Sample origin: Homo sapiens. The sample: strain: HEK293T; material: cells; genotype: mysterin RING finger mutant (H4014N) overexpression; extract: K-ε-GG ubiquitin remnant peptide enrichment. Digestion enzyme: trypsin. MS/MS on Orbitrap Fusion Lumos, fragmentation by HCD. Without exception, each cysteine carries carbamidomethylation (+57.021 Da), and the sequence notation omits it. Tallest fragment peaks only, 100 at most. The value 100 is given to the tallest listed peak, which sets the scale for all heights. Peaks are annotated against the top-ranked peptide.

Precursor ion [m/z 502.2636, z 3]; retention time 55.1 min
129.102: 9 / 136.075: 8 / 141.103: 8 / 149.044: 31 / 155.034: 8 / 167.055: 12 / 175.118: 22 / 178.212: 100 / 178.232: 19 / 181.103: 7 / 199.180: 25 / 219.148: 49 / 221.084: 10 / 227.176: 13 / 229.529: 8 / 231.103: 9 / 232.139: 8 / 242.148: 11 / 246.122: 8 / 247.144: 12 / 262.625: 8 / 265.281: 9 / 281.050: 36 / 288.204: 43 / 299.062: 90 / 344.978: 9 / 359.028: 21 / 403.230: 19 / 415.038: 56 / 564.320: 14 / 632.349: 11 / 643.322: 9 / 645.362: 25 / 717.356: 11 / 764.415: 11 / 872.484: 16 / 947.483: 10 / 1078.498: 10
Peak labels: y1 +R = 175.118, y2 +L = 288.204, y3 +D = 403.230, y4 +K[GG] = 645.362, y6 +NL = 872.484, b2 +FV = 247.144, a2 = 219.148
Peptide call: FVEEQNLK[GG]DLR
Confidence: 0.99
Mods: a diglycine remnant of ubiquitin on K8
Explained intensity: 24%
Backbone bonds with an ion: 6 of 10
Protein match: 6-phosphofructo-2-kinase/fructose-2,6-bisphosphatase 3 (PFKFB3, Q16875)
Residues: 285-295
Protein's organism: Homo sapiens
Stretches of unproven order: F1-V2, E3-Q5, N6-L7